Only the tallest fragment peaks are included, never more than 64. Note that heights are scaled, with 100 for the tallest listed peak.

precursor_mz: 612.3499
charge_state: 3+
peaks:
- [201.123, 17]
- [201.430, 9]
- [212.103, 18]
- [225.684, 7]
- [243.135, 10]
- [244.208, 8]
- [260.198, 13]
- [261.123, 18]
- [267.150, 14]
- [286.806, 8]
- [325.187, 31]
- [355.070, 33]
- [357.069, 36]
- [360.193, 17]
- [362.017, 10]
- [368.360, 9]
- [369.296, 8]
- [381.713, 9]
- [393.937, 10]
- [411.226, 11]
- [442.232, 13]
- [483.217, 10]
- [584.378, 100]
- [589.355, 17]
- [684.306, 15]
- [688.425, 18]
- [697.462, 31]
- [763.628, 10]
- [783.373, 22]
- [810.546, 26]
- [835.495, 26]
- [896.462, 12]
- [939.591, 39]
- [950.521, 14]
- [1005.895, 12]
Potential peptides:
  FFEPYVIEILPNILK (prob. 0.99)
Theoretical neutral mass: 1834.0281 Da | Matched intensity: 55% | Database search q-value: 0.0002 | Protein match: eIF-2-alpha kinase activator GCN1 (GCN1, P33892) | Protein's organism: Saccharomyces cerevisiae | Neutral mass: 1834.028 Da | Stretches of unproven order: F1-Y5, P11-I13, L14-K15
Annotated peaks: 260.198 = y2, 584.378 = y5, 697.462 = y6, 810.546 = y7, 939.591 = y8, 684.306 = b5, 783.373 = b6, 896.462 = b7, 267.150 = a2, 212.103 = int PN, 243.135 = int IE, 261.123 = int PY, 325.187 = int LPN, 360.193 = int PYV

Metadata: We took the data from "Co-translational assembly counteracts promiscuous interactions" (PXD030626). Sample from Saccharomyces cerevisiae. The study asks whether structural motifs in yeast nucleoporins drive co-translational assembly of nuclear pore subcomplexes. Quantitative mass spectrometry of StrepII-tagged Nsp1 pull-downs compared complex composition between Nup57 wild-type and Nup57 mutant strains (alpha-beta domain deletion and CCS1 chimeras with Nup82). The sample: material: affinity pull-down eluate. Digestion enzyme: trypsin. Recorded on Orbitrap Fusion Lumos. Multiply charged fragments may be listed at their singly charged m/z, since the data were charge-deconvoluted.